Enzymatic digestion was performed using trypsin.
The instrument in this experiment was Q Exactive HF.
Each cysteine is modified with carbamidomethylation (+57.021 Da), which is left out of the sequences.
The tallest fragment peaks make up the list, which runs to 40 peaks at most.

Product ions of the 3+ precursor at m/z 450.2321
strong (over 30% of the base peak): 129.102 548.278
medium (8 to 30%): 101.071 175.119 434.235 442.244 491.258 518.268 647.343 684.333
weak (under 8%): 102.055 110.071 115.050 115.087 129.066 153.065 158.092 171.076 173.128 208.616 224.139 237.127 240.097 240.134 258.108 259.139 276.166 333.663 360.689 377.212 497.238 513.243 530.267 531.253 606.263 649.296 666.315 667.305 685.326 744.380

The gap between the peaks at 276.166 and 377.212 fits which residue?
The interval measures 101.046 and matches threonine (T), residue mass 101.048.

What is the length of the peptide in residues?
The peptide has 13 residues.

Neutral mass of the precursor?
Using (m/z − 1.00728) × 3, the mass is 1347.674 Da.

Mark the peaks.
{"175.12": "y1", "276.17": "y2", "377.21": "y3", "434.24": "y4", "491.26": "y5", "548.28": "y6", "647.34": "y7", "158.09": "y1-17", "259.14": "y2-17", "208.62": "y4-18^2", "237.13": "y5-18^2", "530.27": "y6-18", "531.25": "y6-17", "240.13": "b2-17", "497.24": "b4-17", "684.33": "b6-18", "101.07": "a1", "115.05": "int. GG", "240.10": "int. QE-18", "258.11": "int. QE", "102.06": "Imm-E"}

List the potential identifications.
QKQESTVGGGTTR (0.99)

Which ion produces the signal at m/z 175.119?
Identity of m/z 175.119: y1 - the last residue (R), charge 1+.

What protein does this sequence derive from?
Collagen alpha-1(XIV) chain (COL14A1, Q05707), residues 959 to 971.